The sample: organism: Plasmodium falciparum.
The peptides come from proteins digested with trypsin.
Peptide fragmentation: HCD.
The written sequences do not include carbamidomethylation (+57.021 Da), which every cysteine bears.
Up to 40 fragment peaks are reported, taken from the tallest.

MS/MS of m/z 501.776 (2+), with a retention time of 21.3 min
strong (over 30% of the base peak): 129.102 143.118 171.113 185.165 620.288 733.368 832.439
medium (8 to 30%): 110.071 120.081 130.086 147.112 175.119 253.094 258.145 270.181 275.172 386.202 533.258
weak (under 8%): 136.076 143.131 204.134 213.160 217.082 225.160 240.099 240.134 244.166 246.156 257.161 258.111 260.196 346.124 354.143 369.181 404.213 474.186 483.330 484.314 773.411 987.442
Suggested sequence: GIVISEEQK
Probability correct: 99%
Molecular formula: C43H75N11O16
Theoretical neutral mass: 1001.5393 Da
Bonds covered: 7 of 8
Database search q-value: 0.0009
Residues whose order the peaks leave open: G1-I2
Peak labels: 143.12: a2 | 620.29: y5 | 129.10: y1-H2O | 733.37: y6 | 171.11: b2 | 832.44: y7 | 185.17: internal-IV-CO | 270.18: b3 | 147.11: y1 | 258.15: y2-NH3 | 275.17: y2 | 386.20: y3-H2O | 130.09: y1-NH3 | 533.26: y4 | 257.16: y2-H2O | 404.21: y3 | 213.16: internal-IV | 217.08: internal-SE | 346.12: internal-SEE | 474.19: internal-SEEQ